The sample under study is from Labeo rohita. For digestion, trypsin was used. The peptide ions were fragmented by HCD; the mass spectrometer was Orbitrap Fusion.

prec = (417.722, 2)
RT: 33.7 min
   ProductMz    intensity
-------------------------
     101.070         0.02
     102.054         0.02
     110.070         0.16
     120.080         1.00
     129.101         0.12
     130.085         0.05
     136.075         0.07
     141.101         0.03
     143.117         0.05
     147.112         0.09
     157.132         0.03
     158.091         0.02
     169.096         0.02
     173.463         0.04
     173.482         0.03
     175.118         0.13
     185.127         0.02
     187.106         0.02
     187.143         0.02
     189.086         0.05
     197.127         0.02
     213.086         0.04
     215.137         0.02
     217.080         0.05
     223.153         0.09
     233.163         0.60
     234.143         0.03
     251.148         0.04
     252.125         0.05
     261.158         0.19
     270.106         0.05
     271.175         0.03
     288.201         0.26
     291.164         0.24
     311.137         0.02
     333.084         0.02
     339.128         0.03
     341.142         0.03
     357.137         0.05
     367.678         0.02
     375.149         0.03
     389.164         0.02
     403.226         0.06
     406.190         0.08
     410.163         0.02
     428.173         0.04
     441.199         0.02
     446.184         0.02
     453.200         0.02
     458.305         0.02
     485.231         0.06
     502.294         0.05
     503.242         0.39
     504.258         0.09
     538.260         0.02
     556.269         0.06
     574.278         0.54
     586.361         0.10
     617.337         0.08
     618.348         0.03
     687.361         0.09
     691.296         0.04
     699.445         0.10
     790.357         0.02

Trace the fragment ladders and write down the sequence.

Neutral mass 833.429 Da (precursor m/z 417.722, 2+).

Series: y; read from: C-terminus; start: water plus a proton (19.018):
y1 147.112: +128.094 = K
y2 234.143: +87.031 = S
y3 291.164: +57.021 = G
y4 406.190: +115.026 = D
y5 503.242: +97.052 = P
y6 574.278: +71.036 = A
y7 687.361: +113.083 = L/I
Final y -> MH+: 147.08 = F

Peptide matched to the spectrum: FLAPDGSK, computed mass 833.428 Da. Note that the steps do not separate L from I.

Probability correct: 99%
Fragment assignments:
* 120.080 = imm(F)
* 129.101 = y1-H2O
* 130.085 = y1-NH3
* 141.101 = AP-CO internal
* 147.112 = y1
* 157.132 = LA-CO internal
* 169.096 = AP internal
* 185.127 = LA internal
* 213.086 = PD internal
* 233.163 = a2
* 234.143 = y2
* 252.125 = y5²⁺
* 261.158 = b2
* 270.106 = PDG internal
* 291.164 = y3
* 341.142 = APDG internal
* 357.137 = PDGS internal
* 389.164 = y4-NH3
* 406.190 = y4
* 485.231 = y5-H2O
* 503.242 = y5
* 556.269 = y6-H2O
* 574.278 = y6
* 687.361 = y7